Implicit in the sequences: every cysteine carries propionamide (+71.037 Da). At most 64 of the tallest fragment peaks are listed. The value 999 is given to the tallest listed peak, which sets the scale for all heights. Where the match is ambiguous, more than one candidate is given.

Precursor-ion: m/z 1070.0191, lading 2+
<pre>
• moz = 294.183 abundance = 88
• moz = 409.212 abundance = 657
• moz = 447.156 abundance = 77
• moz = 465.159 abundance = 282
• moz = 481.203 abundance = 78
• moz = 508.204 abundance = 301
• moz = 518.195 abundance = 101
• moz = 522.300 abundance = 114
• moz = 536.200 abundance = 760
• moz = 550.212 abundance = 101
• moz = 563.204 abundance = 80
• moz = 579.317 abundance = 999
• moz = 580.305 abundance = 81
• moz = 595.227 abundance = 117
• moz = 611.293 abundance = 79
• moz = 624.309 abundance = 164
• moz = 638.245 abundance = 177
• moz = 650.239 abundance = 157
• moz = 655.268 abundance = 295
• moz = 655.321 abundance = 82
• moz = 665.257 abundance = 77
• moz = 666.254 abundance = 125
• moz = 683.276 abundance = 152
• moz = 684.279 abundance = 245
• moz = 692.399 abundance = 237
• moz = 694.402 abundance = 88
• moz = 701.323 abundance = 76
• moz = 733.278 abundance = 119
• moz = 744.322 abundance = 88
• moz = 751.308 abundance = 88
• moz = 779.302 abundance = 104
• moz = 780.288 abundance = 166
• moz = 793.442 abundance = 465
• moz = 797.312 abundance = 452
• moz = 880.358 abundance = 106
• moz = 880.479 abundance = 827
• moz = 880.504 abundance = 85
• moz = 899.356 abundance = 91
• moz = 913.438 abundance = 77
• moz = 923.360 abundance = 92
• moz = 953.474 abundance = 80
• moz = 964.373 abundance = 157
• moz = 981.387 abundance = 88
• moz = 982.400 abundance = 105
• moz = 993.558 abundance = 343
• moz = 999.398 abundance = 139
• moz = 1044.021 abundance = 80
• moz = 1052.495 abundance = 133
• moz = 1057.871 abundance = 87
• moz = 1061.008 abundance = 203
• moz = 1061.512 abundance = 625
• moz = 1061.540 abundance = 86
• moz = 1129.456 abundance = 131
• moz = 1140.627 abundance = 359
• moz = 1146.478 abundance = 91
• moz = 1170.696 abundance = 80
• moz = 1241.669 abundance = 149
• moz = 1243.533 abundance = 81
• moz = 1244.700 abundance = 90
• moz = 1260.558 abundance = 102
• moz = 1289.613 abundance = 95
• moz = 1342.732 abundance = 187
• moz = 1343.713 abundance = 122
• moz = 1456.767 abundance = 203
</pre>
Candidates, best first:
1) FSDDAFNTTFISTIGIDFK, near certain, 99%
Monoisotopic mass: 2138.0208 Da
Matched intensity: 69%
Source protein: Ras-related protein Rab-10 (RAB10, P61026)
Protein positions: 29-47
Neutral mass: 2138.024 Da
Order taken from the database: F1-D4, F18-K19
Identified fragments:
<pre>
• moz = 294.183 abundance = 88 ann = y2
• moz = 409.212 abundance = 657 ann = y3
• moz = 447.156 abundance = 77 ann = b4-18
• moz = 465.159 abundance = 282 ann = b4
• moz = 481.203 abundance = 78 ann = none
• moz = 508.204 abundance = 301 ann = a5
• moz = 518.195 abundance = 101 ann = b5-18
• moz = 522.300 abundance = 114 ann = y4
• moz = 536.200 abundance = 760 ann = b5
• moz = 550.212 abundance = 101 ann = none
• moz = 563.204 abundance = 80 ann = none
• moz = 579.317 abundance = 999 ann = y5
• moz = 580.305 abundance = 81 ann = none
• moz = 595.227 abundance = 117 ann = none
• moz = 611.293 abundance = 79 ann = none
• moz = 624.309 abundance = 164 ann = none
• moz = 638.245 abundance = 177 ann = none
• moz = 650.239 abundance = 157 ann = none
• moz = 655.268 abundance = 295 ann = none
• moz = 655.321 abundance = 82 ann = none
• moz = 665.257 abundance = 77 ann = b6-18
• moz = 666.254 abundance = 125 ann = none
• moz = 683.276 abundance = 152 ann = b6
• moz = 684.279 abundance = 245 ann = none
• moz = 692.399 abundance = 237 ann = y6
• moz = 694.402 abundance = 88 ann = none
• moz = 701.323 abundance = 76 ann = none
• moz = 733.278 abundance = 119 ann = none
• moz = 744.322 abundance = 88 ann = none
• moz = 751.308 abundance = 88 ann = none
• moz = 779.302 abundance = 104 ann = b7-18
• moz = 780.288 abundance = 166 ann = b7-17
• moz = 793.442 abundance = 465 ann = y7
• moz = 797.312 abundance = 452 ann = b7
• moz = 880.358 abundance = 106 ann = b8-18
• moz = 880.479 abundance = 827 ann = y8
• moz = 880.504 abundance = 85 ann = none
• moz = 899.356 abundance = 91 ann = none
• moz = 913.438 abundance = 77 ann = none
• moz = 923.360 abundance = 92 ann = none
• moz = 953.474 abundance = 80 ann = none
• moz = 964.373 abundance = 157 ann = none
• moz = 981.387 abundance = 88 ann = b9-18
• moz = 982.400 abundance = 105 ann = none
• moz = 993.558 abundance = 343 ann = y9
• moz = 999.398 abundance = 139 ann = b9
• moz = 1044.021 abundance = 80 ann = none
• moz = 1052.495 abundance = 133 ann = none
• moz = 1057.871 abundance = 87 ann = none
• moz = 1061.008 abundance = 203 ann = precursor-18^2
• moz = 1061.512 abundance = 625 ann = precursor-17^2
• moz = 1061.540 abundance = 86 ann = none
• moz = 1129.456 abundance = 131 ann = b10-17
• moz = 1140.627 abundance = 359 ann = y10
• moz = 1146.478 abundance = 91 ann = b10
• moz = 1170.696 abundance = 80 ann = none
• moz = 1241.669 abundance = 149 ann = y11
• moz = 1243.533 abundance = 81 ann = none
• moz = 1244.700 abundance = 90 ann = none
• moz = 1260.558 abundance = 102 ann = none
• moz = 1289.613 abundance = 95 ann = none
• moz = 1342.732 abundance = 187 ann = y12
• moz = 1343.713 abundance = 122 ann = none
• moz = 1456.767 abundance = 203 ann = y13
</pre>

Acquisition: The origin of the sample is Homo sapiens. Sample conditions: material: cerebral cortex; clinical group: Alzheimer disease; extract: sarkosyl-insoluble fraction. Enzyme: trypsin. Note that the instrument was timsTOF Pro.